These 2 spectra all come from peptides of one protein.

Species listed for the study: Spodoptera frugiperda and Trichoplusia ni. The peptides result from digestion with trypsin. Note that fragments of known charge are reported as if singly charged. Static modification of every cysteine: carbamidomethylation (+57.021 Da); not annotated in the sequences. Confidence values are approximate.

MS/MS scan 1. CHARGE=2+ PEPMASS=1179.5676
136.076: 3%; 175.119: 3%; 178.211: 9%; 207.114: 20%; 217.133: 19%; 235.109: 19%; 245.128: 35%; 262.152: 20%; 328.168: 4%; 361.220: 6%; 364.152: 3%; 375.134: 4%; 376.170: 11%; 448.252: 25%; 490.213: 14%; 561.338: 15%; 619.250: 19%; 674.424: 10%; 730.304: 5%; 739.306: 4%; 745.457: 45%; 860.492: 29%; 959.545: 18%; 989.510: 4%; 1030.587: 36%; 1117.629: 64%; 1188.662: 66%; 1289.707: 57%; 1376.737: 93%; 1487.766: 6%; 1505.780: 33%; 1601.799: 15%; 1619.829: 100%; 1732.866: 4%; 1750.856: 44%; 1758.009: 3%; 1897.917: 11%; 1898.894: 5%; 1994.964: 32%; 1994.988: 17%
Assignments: {"136.076": "imm(Y)", "175.119": "y1", "207.114": "a2", "235.109": "b2", "245.128": "y2-NH3", "262.152": "y2", "361.220": "y3", "364.152": "b3", "375.134": "MNE internal", "376.170": "PFM internal", "448.252": "y4", "490.213": "PFMN internal", "561.338": "y5", "674.424": "y6", "739.306": "b6", "745.457": "y7", "860.492": "y8", "959.545": "y9", "1030.587": "y10", "1117.629": "y11", "1188.662": "y12", "1289.707": "y13", "1376.737": "y14", "1487.766": "y15-H2O", "1505.780": "y15", "1601.799": "y16-H2O", "1619.829": "y16", "1732.866": "y17-H2O", "1750.856": "y17", "1897.917": "y18", "1994.988": "y19"}
Top hit: AYEPFMNESTASAVDALLSVSR
Assignment confidence: secure

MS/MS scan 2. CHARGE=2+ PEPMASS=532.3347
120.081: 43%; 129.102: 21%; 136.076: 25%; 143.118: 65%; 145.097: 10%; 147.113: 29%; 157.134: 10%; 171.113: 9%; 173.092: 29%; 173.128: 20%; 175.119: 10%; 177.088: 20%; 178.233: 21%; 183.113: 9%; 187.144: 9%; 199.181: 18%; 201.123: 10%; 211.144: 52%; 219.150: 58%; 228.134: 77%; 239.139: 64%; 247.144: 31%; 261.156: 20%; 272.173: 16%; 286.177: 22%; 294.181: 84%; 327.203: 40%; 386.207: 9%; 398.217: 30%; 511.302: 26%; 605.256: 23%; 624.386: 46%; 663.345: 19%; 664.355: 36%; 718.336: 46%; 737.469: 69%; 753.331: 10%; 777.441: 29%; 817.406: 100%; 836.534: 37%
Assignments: {"129.102": "y1-H2O", "147.113": "y1", "228.134": "b2", "261.156": "y2", "327.203": "b3", "398.217": "y3", "511.302": "y4", "624.386": "y5", "737.469": "y6", "836.534": "y7"}
Top hit: LNVLILHNK
Assignment confidence: secure

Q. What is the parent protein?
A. Uncharacterized protein LOC113503390 (LOC113503390, A0A7E5WL96, Trichoplusia ni).